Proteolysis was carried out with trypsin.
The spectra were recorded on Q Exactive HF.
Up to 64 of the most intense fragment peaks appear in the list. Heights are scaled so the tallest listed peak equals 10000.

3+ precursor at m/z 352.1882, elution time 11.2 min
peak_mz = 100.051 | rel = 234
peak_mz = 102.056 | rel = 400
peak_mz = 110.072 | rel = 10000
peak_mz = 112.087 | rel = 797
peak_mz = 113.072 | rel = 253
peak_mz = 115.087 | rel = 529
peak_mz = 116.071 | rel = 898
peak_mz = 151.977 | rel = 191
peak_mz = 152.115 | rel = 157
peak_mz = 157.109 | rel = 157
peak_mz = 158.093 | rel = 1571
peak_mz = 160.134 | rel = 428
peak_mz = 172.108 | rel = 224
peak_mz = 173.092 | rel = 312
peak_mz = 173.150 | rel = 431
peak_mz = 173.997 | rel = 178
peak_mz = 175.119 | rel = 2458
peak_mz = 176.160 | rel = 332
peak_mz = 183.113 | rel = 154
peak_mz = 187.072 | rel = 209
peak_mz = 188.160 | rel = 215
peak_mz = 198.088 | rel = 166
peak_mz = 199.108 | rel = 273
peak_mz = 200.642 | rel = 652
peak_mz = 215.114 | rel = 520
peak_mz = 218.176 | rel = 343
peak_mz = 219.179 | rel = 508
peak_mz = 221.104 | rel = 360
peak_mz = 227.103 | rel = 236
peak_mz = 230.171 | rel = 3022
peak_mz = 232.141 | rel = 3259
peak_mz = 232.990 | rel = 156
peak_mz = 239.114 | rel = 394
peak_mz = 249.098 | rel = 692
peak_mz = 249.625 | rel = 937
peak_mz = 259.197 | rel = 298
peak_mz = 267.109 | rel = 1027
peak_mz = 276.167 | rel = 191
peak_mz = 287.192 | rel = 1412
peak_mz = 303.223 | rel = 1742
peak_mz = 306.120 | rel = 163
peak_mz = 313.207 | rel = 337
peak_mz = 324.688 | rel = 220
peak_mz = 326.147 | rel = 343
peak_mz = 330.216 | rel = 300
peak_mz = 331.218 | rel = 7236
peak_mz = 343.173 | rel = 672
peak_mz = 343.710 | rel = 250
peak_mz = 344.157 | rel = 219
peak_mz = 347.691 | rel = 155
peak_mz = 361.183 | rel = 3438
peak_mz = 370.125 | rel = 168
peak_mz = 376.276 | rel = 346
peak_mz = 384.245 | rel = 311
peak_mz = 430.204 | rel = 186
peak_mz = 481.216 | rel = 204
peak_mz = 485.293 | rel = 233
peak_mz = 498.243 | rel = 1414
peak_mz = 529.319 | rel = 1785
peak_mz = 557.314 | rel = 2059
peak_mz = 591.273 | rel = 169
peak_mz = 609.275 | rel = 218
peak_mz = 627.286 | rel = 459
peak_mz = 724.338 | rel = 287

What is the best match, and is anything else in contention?
[+229.1629]-TPEHEGR
Assignment confidence: 99%
Other possibilities: none

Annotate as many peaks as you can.
110.07 is Imm-H | 331.22 is b1 | 361.18 is y3 | 232.14 is y2 | 230.17 is intact tag | 175.12 is y1 | 557.31 is b3 | 529.32 is a3 | 303.22 is a1 | 158.09 is y1-NH3 | 498.24 is y4 | 267.11 is int. EH | 249.63 is y4(2+) | 112.09 is Imm-R-NH3 | 249.10 is int. EH-H2O | 343.17 is y3-H2O | 215.11 is y2-NH3 | 627.29 is y5 | 102.06 is Imm-E | 239.11 is int. EH-CO | 724.34 is y6 | 199.11 is int. PE-CO | 227.10 is int. PE | 344.16 is y3-NH3 | 609.28 is y5-H2O | 187.07 is int. EG | 481.22 is y4-NH3 | 157.11 is y1-H2O | 347.69 is b4(2+)

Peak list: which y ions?
y1, y2, y3, y4, y5 and y6.